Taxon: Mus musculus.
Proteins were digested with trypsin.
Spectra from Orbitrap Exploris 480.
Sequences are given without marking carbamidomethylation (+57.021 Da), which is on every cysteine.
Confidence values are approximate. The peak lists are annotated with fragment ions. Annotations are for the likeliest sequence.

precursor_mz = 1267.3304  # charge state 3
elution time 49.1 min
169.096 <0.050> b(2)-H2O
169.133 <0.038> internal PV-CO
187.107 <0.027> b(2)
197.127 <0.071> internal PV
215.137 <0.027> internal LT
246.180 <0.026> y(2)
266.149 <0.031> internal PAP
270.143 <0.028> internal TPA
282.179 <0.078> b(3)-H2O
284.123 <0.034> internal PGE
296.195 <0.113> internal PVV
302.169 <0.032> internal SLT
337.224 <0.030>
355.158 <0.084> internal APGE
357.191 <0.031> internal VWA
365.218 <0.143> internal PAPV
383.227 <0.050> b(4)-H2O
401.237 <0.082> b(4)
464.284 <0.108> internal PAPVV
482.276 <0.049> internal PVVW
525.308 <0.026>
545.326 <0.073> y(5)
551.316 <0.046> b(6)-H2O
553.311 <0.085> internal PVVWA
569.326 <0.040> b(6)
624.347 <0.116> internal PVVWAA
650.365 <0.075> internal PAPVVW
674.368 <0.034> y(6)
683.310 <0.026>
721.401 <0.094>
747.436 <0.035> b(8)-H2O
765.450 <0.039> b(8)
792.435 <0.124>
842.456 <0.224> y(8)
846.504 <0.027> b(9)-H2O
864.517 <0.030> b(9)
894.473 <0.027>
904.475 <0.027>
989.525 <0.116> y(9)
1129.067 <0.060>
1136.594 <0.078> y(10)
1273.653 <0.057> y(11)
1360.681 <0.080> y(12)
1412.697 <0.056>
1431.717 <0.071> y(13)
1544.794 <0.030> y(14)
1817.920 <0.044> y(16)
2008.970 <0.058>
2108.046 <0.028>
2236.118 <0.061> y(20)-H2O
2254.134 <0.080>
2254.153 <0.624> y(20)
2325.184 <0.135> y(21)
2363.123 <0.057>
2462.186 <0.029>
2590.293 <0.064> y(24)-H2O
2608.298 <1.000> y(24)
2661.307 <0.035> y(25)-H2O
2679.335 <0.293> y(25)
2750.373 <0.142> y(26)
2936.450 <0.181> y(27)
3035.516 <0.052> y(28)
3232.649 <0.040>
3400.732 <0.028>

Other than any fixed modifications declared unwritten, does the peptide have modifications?
None.

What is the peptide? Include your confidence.
* VSLTPAPVVWAAPGEAPPELLCLASHFFPAEGLEVK, 99%